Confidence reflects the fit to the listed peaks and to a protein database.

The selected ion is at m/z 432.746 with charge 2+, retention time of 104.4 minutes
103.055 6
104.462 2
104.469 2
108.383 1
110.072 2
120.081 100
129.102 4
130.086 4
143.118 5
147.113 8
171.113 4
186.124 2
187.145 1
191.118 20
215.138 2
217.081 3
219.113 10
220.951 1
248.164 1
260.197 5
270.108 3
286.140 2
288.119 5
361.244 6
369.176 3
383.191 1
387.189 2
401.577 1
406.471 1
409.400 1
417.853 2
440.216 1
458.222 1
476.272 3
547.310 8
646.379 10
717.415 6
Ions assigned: 147.113 y1, 260.197 y2, 361.244 y3, 476.272 y4, 547.310 y5, 646.379 y6, 717.415 y7, 219.113 b2, 129.102 y1-H2O, 130.086 y1-NH3, 191.118 a2, 143.118 internal-AV-CO, 171.113 internal-AV, 187.145 internal-TL-CO, 215.138 internal-TL, 217.081 internal-DT, 270.108 internal-ADT-H2O, 286.140 internal-VAD, 288.119 internal-ADT, 387.189 internal-VADT, 120.081 imm. F
Possible sequences:
1) FAVADTLK [0.99]
Molecular formula: C40H65N9O12 | Calculated monoisotopic mass: 863.4753 Da | Explained intensity: 88% | Cleavages seen: 7 of 7 | Protein: Alanine--tRNA ligase (alaS, Q7WHL6) | Residues: 516-523 | Species: Bordetella bronchiseptica | Precursor neutral mass: 863.477 Da

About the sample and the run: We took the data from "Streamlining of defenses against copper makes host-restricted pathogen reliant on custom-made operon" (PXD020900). Organism(s): Bordetella bronchiseptica. Experimental condition: material: cells; medium: Stainer-Scholte medium. The peptides come from proteins digested with trypsin. Data were collected on Q Exactive.